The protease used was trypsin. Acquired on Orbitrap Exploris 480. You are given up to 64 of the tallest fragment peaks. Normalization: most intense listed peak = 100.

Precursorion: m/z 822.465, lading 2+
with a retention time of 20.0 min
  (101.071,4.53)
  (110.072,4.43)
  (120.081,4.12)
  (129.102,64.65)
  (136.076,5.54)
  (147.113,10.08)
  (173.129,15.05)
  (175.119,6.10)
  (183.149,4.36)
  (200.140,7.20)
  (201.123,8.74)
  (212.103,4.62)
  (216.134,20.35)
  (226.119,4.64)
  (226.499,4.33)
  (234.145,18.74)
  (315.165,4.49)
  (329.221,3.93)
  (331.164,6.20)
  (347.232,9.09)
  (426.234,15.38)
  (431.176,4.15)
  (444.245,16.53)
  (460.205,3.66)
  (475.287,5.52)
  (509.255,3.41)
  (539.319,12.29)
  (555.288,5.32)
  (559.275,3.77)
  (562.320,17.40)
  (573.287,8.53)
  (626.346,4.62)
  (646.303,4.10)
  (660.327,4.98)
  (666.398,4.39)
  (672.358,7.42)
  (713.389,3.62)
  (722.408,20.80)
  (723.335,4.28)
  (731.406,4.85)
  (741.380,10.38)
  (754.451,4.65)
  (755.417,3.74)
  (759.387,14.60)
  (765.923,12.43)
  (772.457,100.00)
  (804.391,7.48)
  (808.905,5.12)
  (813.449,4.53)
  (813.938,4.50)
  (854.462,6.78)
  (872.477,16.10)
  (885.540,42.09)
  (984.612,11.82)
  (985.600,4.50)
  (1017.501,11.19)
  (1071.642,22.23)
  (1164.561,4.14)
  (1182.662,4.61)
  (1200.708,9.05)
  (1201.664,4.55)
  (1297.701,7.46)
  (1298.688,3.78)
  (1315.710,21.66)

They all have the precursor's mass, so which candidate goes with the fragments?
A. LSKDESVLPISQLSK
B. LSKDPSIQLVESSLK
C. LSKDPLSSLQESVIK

Option A.

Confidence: 99%
Fragment annotation:
y_1 147.113
y_2 234.145
y_3 347.232
y_4 475.287
y_5 562.320
y_7 772.457
y_8 885.540
y_9 984.612
y_10 1071.642
y_12 1315.710
y_13^2 722.408
y_14^2 765.923
b_2 201.123
b_3 329.221
b_4 444.245
b_5 573.287
b_6 660.327
b_7 759.387
b_8 872.477
b_12 1297.701
y_1-18 129.102
y_2-18 216.134
y_7-18 754.451
y_11-18 1182.662
y_12-17 1298.688
b_4-18 426.234
b_7-18 741.380
b_8-18 854.462
a_2 173.129
internal SKD 331.164
internal DESV 431.176
internal SKDE 460.205
internal PISQL 539.319
immonium Q 101.071